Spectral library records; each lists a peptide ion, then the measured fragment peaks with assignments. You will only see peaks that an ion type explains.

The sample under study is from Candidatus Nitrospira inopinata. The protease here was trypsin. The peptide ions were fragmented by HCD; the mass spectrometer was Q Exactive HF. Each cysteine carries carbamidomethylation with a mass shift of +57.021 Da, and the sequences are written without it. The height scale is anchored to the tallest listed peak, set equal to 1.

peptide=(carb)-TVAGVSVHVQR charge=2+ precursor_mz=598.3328
84.045   0.06 = imm Q-NH3
110.072   0.21 = imm H
145.061   0.23 = b1
175.119   0.47 = y1
226.119   1.00 = b2-H2O
228.135   0.12 = int. VQ
244.130   0.43 = b2
297.156   0.05 = b3-H2O
303.178   0.14 = y2
315.167   0.40 = b3
363.207   0.14 = y6^2+
372.189   0.41 = b4
402.247   0.14 = y3
412.741   0.06 = y7^2+
441.252   0.18 = y8^2+
476.771   0.30 = y9^2+
526.306   0.08 = y10^2+
539.306   0.32 = y4
589.821   0.07 = precursor-NH3^2+
638.375   0.17 = y5
725.407   0.82 = y6
824.477   0.19 = y7
881.497   0.98 = y8
952.534   0.70 = y9
1051.608   0.06 = y10
How sure: very likely

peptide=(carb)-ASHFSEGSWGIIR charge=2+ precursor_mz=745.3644
110.072   0.97 = imm H
120.081   0.12 = imm F
159.092   0.04 = imm W
175.119   0.32 = y1
197.104   0.10 = int. SH-CO
225.099   0.18 = int. SH
257.140   0.09 = int. HF-CO
285.135   0.15 = int. HF
288.203   0.06 = y2
311.147   0.22 = a3
321.132   0.17 = b3-H2O
339.142   0.48 = b3
372.167   0.09 = int. SHF
458.216   0.07 = a4
458.310   0.07 = y4
486.211   0.11 = b4
635.822   0.06 = y11-H2O^2+
644.390   0.07 = y5
644.827   0.23 = y11^2+
679.335   0.05 = y12-H2O^2+
688.341   0.09 = y12^2+
731.422   0.06 = y6
736.854   0.05 = precursor-NH3^2+
788.443   0.35 = y7
917.485   0.22 = y8
986.508   0.05 = y9-H2O
1004.518   1.00 = y9
1133.578   0.06 = y10-H2O
1151.587   0.91 = y10
How sure: very likely

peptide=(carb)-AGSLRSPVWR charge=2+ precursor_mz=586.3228
86.097   0.46 = imm L/I
87.056   0.11 = a1
112.087   0.09 = imm R-NH3
115.051   0.24 = b1
158.093   0.13 = y1-NH3
159.092   0.31 = imm W
172.072   0.12 = b2
175.119   1.00 = y1
201.124   0.06 = int. SL
259.105   0.11 = b3
344.173   0.23 = y2-NH3
528.291   0.09 = b5
557.320   0.22 = y4
577.315   0.21 = precursor-H2O^2+
577.809   0.46 = precursor-NH3^2+
644.353   0.33 = y5
783.433   0.25 = y6-NH3
811.444   0.32 = b8
896.511   0.08 = y7-NH3
969.529   0.11 = a9
997.522   0.17 = b9
1040.565   0.12 = y9-NH3
How sure: very likely